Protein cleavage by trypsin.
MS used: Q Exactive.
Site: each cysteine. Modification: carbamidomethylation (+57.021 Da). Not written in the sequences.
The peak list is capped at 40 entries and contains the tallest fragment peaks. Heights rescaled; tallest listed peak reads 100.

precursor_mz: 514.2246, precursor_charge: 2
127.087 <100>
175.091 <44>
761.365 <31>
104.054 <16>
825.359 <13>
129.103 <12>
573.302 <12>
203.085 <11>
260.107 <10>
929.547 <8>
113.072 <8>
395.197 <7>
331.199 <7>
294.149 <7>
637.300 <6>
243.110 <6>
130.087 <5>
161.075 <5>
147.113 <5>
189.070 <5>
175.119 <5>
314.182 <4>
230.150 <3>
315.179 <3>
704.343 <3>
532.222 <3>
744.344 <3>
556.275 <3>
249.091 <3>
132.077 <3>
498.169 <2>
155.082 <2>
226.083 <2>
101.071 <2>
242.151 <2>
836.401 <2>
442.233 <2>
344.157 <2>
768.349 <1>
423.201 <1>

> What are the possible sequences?
AMGMNQTM(ox)K
P(correct): 0.99

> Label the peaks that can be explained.
101.071	Imm-Q
104.054	Imm-M
129.103	y1-H2O
130.087	y1-NH3
147.113	y1
175.091	a2
203.085	b2
230.150	y2-CH4SO
260.107	b3
294.149	y2
331.199	y3-CH4SO
344.157	int. NQT
395.197	y3
573.302	y5-CH4SO
637.300	y5
704.343	y6-CH4SO
761.365	y7-CH4SO
825.359	y7

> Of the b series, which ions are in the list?
b2 and b3.

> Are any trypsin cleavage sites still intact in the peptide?
No missed cleavages.

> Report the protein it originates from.
DUF1565 domain-containing protein (HMPREF9195_00873, A0AA87NR68, Treponema medium), residues 394 to 402.